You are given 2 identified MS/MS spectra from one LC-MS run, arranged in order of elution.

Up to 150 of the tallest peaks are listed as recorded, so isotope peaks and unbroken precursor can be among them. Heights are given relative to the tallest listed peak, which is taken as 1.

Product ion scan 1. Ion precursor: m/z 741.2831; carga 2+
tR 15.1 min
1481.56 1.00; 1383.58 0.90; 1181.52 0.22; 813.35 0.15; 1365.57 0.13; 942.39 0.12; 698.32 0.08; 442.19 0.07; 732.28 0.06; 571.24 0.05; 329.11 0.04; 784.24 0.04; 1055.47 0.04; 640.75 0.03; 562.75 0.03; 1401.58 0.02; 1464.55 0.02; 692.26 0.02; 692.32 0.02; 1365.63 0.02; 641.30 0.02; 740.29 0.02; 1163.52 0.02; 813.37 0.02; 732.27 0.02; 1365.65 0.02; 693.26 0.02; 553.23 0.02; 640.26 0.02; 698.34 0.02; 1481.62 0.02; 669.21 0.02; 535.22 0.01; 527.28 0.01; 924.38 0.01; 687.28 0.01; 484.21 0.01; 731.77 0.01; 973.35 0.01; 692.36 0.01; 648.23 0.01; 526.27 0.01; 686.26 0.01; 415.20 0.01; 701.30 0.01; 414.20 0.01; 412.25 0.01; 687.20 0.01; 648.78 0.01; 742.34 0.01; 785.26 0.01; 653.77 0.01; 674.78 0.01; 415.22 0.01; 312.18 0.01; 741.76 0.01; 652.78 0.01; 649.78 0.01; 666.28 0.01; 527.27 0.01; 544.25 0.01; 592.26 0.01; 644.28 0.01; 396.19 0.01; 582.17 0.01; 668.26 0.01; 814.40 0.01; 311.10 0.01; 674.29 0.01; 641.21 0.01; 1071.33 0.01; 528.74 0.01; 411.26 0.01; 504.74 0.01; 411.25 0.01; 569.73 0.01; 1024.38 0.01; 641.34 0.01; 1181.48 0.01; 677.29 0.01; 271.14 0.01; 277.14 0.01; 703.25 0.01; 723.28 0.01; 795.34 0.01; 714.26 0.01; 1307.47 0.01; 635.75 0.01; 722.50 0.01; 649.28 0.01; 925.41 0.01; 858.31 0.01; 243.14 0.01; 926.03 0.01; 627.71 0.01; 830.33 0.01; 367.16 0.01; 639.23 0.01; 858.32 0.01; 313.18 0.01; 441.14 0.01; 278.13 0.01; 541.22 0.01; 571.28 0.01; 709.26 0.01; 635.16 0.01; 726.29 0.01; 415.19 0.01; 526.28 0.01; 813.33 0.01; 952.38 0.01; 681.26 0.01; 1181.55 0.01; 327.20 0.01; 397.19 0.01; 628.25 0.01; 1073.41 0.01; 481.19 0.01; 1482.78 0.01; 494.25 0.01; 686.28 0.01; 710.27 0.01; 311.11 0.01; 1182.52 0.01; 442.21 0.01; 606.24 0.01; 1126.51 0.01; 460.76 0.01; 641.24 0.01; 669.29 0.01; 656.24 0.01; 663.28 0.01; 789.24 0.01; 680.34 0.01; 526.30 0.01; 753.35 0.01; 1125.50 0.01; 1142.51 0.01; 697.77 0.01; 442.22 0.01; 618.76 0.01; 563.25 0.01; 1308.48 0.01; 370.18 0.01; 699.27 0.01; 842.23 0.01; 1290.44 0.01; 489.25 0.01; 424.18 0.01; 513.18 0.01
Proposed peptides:
#1 SDGS[Phospho]LEDGDDVHR 98%
Modified residues: phosphorylation on S4
Interpreted peaks:
m/z 312.18: y2
m/z 329.11: b4-H3PO4
m/z 411.25: y3
m/z 442.19: b5-H3PO4
m/z 526.27: y4
m/z 562.75: y10-H3PO4(2+)
m/z 563.25: y10-H3PO4(2+) isotope
m/z 571.24: b6-H3PO4
m/z 640.26: y11(2+)
m/z 641.21: a6
m/z 641.30: y5
m/z 669.21: b6
m/z 686.26: b7-H3PO4
m/z 697.77: y12(2+)
m/z 698.32: y6
m/z 732.28: parent-H2O(2+)
m/z 784.24: b7
m/z 795.34: y7-H2O
m/z 813.35: y7
m/z 858.31: b9-H3PO4
m/z 924.38: y8-H2O
m/z 942.39: y8
m/z 973.35: b10-H3PO4
m/z 1055.47: y9
m/z 1071.33: b10
m/z 1181.52: y11-H3PO4
m/z 1182.52: y11-H3PO4 isotope
m/z 1481.56: parent

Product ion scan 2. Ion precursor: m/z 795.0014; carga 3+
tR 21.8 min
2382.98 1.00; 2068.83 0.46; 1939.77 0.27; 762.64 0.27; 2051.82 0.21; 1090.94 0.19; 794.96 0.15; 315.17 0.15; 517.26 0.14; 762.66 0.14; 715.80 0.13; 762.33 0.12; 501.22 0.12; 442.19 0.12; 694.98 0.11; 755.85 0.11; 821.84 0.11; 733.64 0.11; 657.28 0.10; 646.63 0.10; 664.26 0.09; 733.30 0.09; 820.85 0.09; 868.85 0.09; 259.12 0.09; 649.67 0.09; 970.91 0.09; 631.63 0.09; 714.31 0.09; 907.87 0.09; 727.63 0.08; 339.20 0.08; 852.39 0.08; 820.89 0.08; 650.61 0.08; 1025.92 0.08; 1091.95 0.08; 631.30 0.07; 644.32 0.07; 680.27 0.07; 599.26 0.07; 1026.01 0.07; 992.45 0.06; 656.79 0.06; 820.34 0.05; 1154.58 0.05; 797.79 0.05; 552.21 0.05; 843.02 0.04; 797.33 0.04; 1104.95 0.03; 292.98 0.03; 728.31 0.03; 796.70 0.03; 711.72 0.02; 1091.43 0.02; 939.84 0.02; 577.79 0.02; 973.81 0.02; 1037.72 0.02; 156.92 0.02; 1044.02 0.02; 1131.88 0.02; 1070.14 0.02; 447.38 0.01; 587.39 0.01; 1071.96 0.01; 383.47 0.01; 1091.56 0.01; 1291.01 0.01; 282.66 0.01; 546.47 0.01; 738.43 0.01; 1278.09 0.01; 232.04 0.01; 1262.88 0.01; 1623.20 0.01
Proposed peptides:
#1 SVQEGENPDDGVRGSPPEDY[Phospho]R 85%
#2 SVQEGENPDDGVRGS[Phospho]PPEDYR 5%
Modified residues: phosphorylation on Y20
Interpreted peaks for the leading candidate:
m/z 501.22: b5
m/z 656.79: y11(2+)
m/z 714.31: y12(2+)
m/z 762.33: parent-H3PO4(3+)
m/z 762.66: parent-H3PO4(3+) isotope
m/z 820.34: y14(2+)
m/z 820.85: y14(2+) isotope
m/z 852.39: b17-H2O(2+)
m/z 868.85: y15-NH3(2+)
m/z 1025.92: y18-H2O(2+)
m/z 1104.95: b20(2+)
m/z 1939.77: y17
m/z 2051.82: y18-NH3
m/z 2068.83: y18
m/z 2382.98: parent

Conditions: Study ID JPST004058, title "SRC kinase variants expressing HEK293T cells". Biological source: Homo sapiens. Conditions of this sample: strain: HEK293T; material: cell lysate; extract: TiO2 phosphopeptide enrichment. Digested with trypsin.